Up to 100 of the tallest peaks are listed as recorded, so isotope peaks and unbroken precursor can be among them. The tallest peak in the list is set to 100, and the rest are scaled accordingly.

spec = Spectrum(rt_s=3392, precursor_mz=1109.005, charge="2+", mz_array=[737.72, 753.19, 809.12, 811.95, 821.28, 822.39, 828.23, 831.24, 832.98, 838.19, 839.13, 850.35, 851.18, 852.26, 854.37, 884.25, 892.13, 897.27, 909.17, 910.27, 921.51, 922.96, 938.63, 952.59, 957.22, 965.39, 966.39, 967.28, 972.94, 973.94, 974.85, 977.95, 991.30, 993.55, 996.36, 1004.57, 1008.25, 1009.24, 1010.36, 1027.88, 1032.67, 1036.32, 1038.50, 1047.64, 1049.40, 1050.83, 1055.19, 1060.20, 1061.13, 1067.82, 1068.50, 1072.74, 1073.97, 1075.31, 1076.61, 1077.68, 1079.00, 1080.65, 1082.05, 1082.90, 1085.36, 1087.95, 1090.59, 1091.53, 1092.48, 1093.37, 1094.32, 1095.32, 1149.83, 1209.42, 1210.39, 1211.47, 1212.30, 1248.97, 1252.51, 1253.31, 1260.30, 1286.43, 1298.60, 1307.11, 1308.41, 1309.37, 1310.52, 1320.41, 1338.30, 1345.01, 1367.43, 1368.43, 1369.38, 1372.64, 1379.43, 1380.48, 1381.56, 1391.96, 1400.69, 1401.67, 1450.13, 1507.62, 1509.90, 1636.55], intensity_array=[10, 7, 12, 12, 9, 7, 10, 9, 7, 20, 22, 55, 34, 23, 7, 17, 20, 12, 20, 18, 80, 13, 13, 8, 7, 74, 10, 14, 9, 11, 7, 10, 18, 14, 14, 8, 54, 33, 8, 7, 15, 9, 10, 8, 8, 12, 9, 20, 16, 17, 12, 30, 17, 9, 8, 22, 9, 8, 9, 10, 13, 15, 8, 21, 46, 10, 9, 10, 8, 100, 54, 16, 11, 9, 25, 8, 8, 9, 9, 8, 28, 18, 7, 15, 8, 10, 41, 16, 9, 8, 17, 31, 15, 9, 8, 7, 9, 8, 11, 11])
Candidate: AAEYFQQAVDEDPSNELYK (prob. 0.99)
Chemical formula: C98H141N23O36; Share of listed intensity explained: 38%; Backbone bonds with an ion: 7 of 18; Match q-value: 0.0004; Stretches of unproven order: A1-Q6, D10-E11, S14-K19
Explained peaks: y6 (753.19), y7 (850.35), y8 (965.39), y10 (1209.42), y11 (1308.41), y12 (1379.43), y13 (1507.62), b7 (838.19), b8 (909.17), b9 (1008.25), b11 (1252.51), b12 (1367.43), b7-NH3 (821.28), b9-NH3 (991.30), y7 13C (851.18), y8 13C (966.39), b9 13C (1009.24), y10 13C (1210.39), y11 13C (1309.37), b12 13C (1368.43)

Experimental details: The sample was digested using trypsin. Dissociation method: CID. MS2 resolution: low (0.5 m/z tolerance).